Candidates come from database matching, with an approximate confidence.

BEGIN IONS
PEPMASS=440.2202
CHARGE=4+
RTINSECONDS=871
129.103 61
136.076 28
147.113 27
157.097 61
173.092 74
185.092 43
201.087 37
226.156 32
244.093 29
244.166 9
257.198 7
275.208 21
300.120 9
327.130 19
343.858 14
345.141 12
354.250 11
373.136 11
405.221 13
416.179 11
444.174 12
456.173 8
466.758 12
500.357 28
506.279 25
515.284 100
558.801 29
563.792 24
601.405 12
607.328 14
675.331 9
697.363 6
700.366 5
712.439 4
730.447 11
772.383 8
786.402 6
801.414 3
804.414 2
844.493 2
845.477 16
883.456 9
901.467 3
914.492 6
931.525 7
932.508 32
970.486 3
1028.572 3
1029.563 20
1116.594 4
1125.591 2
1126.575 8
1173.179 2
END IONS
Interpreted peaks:
129.103,y1-H2O
147.113,y1
157.097,PS-CO internal
173.092,a2
185.092,PS internal
201.087,b2
226.156,PK internal
244.093,DGA internal
257.198,y2-H2O
275.208,y2
300.120,PSN(deam) internal
343.858,y9 3+
345.141,a4
354.250,PKK internal
373.136,b4
405.221,y11 3+
416.179,a5
444.174,b5
466.758,y8 2+
500.357,y4
506.279,y9-H2O 2+
515.284,y9 2+
558.801,y10 2+
601.405,y5
607.328,y11 2+
712.439,y6-H2O
730.447,y6
845.477,y7
914.492,y8-H2O
932.508,y8
1029.563,y9
1116.594,y10
Putative peptide: AEDGATPSPSN(deam)ETPKKK (0.98)
Modified residues: deamidation on N11 | Chemical formula: C73H120N20O30 | Error: +2.1 ppm | Matched intensity: 83% | Bond coverage: 13 of 16 | From protein: Myristoylated alanine-rich C-kinase substrate (MARCKS, P29966) | Protein's organism: Homo sapiens | Residues whose order the peaks leave open: A1-E2, D3-G4, P14-K15

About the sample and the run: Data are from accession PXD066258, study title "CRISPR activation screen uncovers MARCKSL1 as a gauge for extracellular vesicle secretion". The sample analysed here came from Homo sapiens. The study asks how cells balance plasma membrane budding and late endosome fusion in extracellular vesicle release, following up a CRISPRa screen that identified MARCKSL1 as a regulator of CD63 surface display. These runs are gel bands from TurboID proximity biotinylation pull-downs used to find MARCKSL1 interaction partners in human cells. Protease: trypsin. These are HCD spectra.